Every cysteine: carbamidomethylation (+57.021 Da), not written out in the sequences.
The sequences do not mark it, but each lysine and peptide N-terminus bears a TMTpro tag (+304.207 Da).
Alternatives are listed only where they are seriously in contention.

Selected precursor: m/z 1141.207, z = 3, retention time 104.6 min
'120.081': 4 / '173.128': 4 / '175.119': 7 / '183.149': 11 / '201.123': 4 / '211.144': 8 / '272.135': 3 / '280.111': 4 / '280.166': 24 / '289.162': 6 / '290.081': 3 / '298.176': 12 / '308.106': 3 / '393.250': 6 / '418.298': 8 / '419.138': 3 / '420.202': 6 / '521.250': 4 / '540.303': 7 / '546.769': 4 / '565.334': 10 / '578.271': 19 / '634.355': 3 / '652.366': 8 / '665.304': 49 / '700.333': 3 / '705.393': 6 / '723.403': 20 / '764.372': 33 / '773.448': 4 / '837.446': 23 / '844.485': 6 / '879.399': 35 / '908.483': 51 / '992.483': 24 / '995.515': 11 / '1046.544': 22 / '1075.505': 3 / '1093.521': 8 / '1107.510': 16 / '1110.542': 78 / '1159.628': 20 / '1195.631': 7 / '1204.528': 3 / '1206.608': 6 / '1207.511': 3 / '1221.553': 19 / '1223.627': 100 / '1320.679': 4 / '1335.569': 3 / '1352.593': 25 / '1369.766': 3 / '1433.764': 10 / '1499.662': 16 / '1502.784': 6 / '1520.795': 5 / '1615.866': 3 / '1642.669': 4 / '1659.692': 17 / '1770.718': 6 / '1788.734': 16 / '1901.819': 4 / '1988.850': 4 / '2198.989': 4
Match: LM(ox)SANASDLPLSIECFMNDIDVSGTMNR - high, 99%
Modifications: oxidation on M2 | Chemical formula: C136[13C]7H234N36[15N]2O50S4 | Calculated mass: 3420.5994 Da | Measured neutral mass: 3420.599 Da | Order taken from the database: none
Fragment annotation: imm. F 120.081; LS-CO internal 173.128; y1 175.119; LP-CO internal 183.149; LS internal 201.123; LP internal 211.144; y2-NH3 272.135; CF-CO internal 280.111; PLS-H2O internal 280.166; y2 289.162; EC internal 290.081; PLS internal 298.176; CF internal 308.106; b1 418.298; y3 420.202; y4 521.250; PLSIE internal 540.303; b2 565.334; y5 578.271; b3-H2O 634.355; b3 652.366; y6 665.304; PLSIEC internal 700.333; b4-H2O 705.393; b4 723.403; y7 764.372; b5-CH4SO 773.448; b5 837.446; b6-CH4SO 844.485; y8 879.399; b6 908.483; y9 992.483; b7 995.515; b8-CH4SO 1046.544; b8-NH3 1093.521; y10 1107.510; b8 1110.542; b9-CH4SO 1159.628; a9 1195.631; y11-NH3 1204.528; b9-NH3 1206.608; y11 1221.553; b9 1223.627; b10 1320.679; y12-NH3 1335.569; y12 1352.593; b11-CH4SO 1369.766; b11 1433.764; y13 1499.662; b12-H2O 1502.784; b12 1520.795; b13-H2O 1615.866; y14-NH3 1642.669; y14 1659.692; y15-H2O 1770.718; y15 1788.734; y16 1901.819; y17 1988.850; y19 2198.989

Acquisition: In terms of species, the sample is from Rattus norvegicus. The sample: material: hippocampus; time: aged (70 weeks old at start); tmt mix: ethanol gavage and water gavage rats; fraction: 6. Protein cleavage by trypsin. Spectra were acquired on Q Exactive HF.